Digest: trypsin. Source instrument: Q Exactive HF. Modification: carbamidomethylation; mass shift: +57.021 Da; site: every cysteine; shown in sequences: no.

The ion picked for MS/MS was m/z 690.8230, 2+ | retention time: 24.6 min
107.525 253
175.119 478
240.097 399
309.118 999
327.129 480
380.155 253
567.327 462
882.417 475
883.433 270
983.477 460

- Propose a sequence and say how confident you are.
  [Gln->pyro-Glu]-QQSATDAETYKR (0.99)

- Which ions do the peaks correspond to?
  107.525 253 none
175.119 478 y1
240.097 399 b2
309.118 999 b3-H2O
327.129 480 b3
380.155 253 b4-H2O
567.327 462 y4
882.417 475 none
883.433 270 none
983.477 460 y8

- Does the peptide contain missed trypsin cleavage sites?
  1; cleavage was missed after K11.

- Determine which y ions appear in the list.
  y1, y4 and y8.

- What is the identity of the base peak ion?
  m/z 309.118, ion b3-H2O, the first 3 residues (QQS), charge 1+ after loss of water.